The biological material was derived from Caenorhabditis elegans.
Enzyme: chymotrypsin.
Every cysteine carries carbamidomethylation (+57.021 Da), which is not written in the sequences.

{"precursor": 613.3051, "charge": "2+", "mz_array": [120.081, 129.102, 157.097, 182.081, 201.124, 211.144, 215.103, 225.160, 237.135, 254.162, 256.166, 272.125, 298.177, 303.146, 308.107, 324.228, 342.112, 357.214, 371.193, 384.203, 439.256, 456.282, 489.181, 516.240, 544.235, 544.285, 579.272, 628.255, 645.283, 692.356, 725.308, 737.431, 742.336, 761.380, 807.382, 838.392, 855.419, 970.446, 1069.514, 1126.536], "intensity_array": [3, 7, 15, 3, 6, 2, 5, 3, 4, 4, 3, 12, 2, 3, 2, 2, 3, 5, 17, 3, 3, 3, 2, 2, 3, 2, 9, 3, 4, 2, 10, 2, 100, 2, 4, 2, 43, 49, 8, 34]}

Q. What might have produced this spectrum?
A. VGVDIPRFCY, 0.99

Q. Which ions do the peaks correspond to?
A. 120.08 is imm F; 129.10 is a2; 157.10 is b2; 182.08 is y1; 211.14 is int. IP; 215.10 is int. VD; 254.16 is int. PR; 256.17 is b3; 272.13 is int. GVD; 308.11 is int. FC; 342.11 is y2; 371.19 is b4; 489.18 is y3; 628.26 is y4-NH3; 645.28 is y4; 725.31 is y5-NH3; 737.43 is b7; 742.34 is y5; 838.39 is y6-NH3; 855.42 is y6; 970.45 is y7; 1069.51 is y8; 1126.54 is y9

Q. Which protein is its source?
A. NADH-ubiquinone oxidoreductase 75 kDa subunit, mitochondrial (nuo-5, Q9N4Y8), residues 56 to 65.

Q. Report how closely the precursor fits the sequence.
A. Since the calculated m/z is 613.3053, the error works out to -0.4 ppm.

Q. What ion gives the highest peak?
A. It is y5 at m/z 742.336: the last 5 residues (PRFCY), charge 1+.

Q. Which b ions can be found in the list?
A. b2, b3, b4 and b7.